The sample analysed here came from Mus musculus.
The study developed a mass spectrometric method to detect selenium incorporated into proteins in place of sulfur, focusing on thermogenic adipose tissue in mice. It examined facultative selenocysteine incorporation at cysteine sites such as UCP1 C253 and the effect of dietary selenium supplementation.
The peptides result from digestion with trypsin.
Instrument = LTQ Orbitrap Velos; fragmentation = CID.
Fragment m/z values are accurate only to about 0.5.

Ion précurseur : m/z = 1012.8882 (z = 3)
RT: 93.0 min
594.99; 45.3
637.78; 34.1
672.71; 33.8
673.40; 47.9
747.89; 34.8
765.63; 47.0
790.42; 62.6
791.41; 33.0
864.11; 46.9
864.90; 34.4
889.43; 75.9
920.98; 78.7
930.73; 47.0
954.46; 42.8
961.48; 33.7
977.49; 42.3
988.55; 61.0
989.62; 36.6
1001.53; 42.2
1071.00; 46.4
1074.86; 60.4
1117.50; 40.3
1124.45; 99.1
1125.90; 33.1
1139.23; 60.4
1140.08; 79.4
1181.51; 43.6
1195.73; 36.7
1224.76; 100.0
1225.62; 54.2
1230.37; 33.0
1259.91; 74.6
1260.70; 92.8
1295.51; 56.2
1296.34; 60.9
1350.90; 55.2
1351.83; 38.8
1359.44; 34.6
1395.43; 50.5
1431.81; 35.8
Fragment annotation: 790.42 is y6 | 889.43 is y7 +V | 988.55 is y8 +V | 961.48 is b13^2 | 1074.86 is b15^2 +QV | 1124.45 is b16^2 +V | 1181.51 is b17^2 +N | 1431.81 is b21^2 | 791.41 is y6 isotope | 989.62 is y8 isotope
Assignment: [TMT6plex]-EK[TMT6plex]PLALYAFSNNNQVVNQMLER
How sure: 90%
PTMs: a TMT 6/10/11-plex tag on the N-terminus and a TMT 6/10/11-plex tag on K2
Formula: C129[13C]8H220N34[15N]2O39S
Theoretical neutral mass: 3035.6268 Da
Matched intensity: 26%
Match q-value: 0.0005
Protein: Aldehyde dehydrogenase family 3 member B2 (Aldh3b2, E9Q3E1)
Protein positions: 372-393
Organism: Mus musculus
Measured neutral mass: 3035.643 Da
Residues the ladder does not order: E1-N13, Q18-E21